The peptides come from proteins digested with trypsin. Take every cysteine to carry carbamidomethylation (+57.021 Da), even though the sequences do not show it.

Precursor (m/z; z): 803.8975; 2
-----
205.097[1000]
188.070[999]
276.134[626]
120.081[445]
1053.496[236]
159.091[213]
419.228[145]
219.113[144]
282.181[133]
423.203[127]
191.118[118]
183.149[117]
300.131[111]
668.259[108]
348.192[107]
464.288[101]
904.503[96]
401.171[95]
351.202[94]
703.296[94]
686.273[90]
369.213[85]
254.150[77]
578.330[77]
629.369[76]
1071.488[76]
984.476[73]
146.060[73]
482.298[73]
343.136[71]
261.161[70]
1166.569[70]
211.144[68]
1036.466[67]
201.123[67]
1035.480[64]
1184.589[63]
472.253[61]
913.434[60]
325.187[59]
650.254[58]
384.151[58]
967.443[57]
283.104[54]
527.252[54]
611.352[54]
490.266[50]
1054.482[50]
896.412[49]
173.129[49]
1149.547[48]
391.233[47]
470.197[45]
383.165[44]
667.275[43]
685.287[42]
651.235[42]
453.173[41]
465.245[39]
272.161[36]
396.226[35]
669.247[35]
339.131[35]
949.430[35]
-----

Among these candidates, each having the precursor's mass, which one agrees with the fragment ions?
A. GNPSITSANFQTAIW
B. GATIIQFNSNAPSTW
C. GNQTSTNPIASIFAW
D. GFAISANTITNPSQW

Final answer: C, GNQTSTNPIASIFAW.

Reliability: 99%
Peak labels: y1 (205.097), y2 (276.134), y3 (423.203), y8 (904.503), b3 (300.131), b4 (401.171), b7 (703.296), b9 (913.434), b10 (984.476), b11 (1071.488), b12 (1184.589), b3-NH3 (283.104), b4-H2O (383.165), b4-NH3 (384.151), b5-H2O (470.197), b7-H2O (685.287), b7-NH3 (686.273), b9-NH3 (896.412), b10-NH3 (967.443), b11-H2O (1053.496), b11-NH3 (1054.482), b12-H2O (1166.569), int(SI-CO) (173.129), int(PI-CO) (183.149), int(FA-CO) (191.118), int(SI) (201.123), int(PI) (211.144), int(FA) (219.113), int(IAS-H2O) (254.150), int(IF) (261.161), int(IAS) (272.161), int(PIA) (282.181), int(NPI) (325.187), int(SIF) (348.192), int(PIAS) (369.213), int(NPIA) (396.226), int(ASIF) (419.228), int(PIASI) (482.298), int(PIASIF) (629.369), imm F (120.081), imm W (159.091)